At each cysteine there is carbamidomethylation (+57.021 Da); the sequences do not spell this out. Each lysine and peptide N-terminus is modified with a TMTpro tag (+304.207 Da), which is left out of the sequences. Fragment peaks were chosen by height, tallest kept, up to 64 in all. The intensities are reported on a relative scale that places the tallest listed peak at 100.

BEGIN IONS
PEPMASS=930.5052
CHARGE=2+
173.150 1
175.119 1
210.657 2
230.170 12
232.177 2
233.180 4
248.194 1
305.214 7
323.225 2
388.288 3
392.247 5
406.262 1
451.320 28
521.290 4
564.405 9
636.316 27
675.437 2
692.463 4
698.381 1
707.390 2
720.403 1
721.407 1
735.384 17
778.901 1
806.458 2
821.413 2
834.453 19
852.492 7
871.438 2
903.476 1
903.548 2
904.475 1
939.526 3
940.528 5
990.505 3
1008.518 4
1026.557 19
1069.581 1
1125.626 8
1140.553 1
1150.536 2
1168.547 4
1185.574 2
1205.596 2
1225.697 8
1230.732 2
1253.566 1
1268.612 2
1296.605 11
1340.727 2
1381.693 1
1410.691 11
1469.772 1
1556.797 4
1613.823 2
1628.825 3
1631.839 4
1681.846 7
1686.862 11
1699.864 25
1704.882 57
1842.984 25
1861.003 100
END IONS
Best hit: SEDVVSSCQIK, 0.99
Modifications: only the fixed ones
Elemental formula: C66[13C]14H136N16[15N]4O27S
Bonds covered: 10 of 10
From protein: Cation-independent mannose-6-phosphate receptor (IGF2R, A0A9F2WI82)
Protein positions: 1265-1275
Organism: Python bivittatus
Residues whose order the peaks leave open: none
Identified fragments: 451.320 = y1, 564.405 = y2, 692.463 = y3, 852.492 = y4, 939.526 = y5, 1026.557 = y6, 1125.626 = y7, 392.247 = b1, 521.290 = b2, 636.316 = b3, 735.384 = b4, 834.453 = b5, 1008.518 = b7, 1168.547 = b8, 1296.605 = b9, 675.437 = y3-NH3, 903.476 = b6-H2O, 990.505 = b7-H2O, 1150.536 = b8-H2O, 707.390 = a4, 806.458 = a5, 1140.553 = a8, 1268.612 = a9, 305.214 = whole tag, 904.475 = b6-H2O 13C

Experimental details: Species sampled: Python bivittatus. Sample details: material: heart ventricle tissue; mixed: pooled feeding timepoints (TMT multiplex). Cleaved with trypsin. Measurements were performed with Q Exactive HF-X as the instrument. Charge deconvolution was applied to those fragments whose charge was readable.